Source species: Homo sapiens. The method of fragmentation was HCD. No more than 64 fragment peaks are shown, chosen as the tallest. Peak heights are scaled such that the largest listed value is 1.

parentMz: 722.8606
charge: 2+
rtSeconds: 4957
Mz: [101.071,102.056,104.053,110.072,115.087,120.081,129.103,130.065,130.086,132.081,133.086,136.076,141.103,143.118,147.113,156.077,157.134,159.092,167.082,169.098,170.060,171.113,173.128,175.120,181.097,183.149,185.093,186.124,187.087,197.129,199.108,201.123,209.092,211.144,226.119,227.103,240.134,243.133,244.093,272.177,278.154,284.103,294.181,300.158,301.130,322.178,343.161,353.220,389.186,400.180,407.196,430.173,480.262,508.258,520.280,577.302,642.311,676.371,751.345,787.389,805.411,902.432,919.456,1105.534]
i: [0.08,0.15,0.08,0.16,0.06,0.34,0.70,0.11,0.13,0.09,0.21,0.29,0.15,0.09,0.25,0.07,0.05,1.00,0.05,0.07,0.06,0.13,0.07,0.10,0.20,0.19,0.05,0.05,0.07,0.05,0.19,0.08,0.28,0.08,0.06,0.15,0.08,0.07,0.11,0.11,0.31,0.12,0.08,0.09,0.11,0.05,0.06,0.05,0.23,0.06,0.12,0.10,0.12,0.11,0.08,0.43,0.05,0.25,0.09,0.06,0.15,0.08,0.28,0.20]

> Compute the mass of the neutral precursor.
1443.707 Da, where the mass equals 2 times (m/z − 1.00728).

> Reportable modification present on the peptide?
None to report.

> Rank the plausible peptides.
EPIWNEVGLEMK [high]

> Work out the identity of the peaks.
159.092 immonium W; 129.103 y_1-H2O; 577.302 y_5; 278.154 y_2; 919.456 y_8; 209.092 b_2-H2O; 147.113 y_1; 676.371 y_6; 389.186 y_3-H2O; 1105.534 y_9; 199.108 a_2; 183.149 int(PI-CO); 805.411 y_7; 102.056 a_1; 227.103 b_2; 171.113 int(GL); 130.086 y_1-NH3; 407.196 y_3; 508.258 b_4-H2O; 244.093 int(NE); 301.130 int(WN); 430.173 int(WNE); 143.118 int(GL-CO); 751.345 b_6-H2O; 300.158 int(GLE); 211.144 int(PI); 104.053 immonium M; 902.432 y_8-NH3; 520.280 y_4; 243.133 int(LE); 343.161 int(NEV); 400.180 int(NEVG); 322.178 b_3-H2O

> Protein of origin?
Protein disulfide-isomerase TMX3 (TMX3, Q96JJ7), residues 60 to 71.

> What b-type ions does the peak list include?
b2.

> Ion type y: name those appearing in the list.
y1, y2, y3, y4, y5, y6, y7, y8 and y9.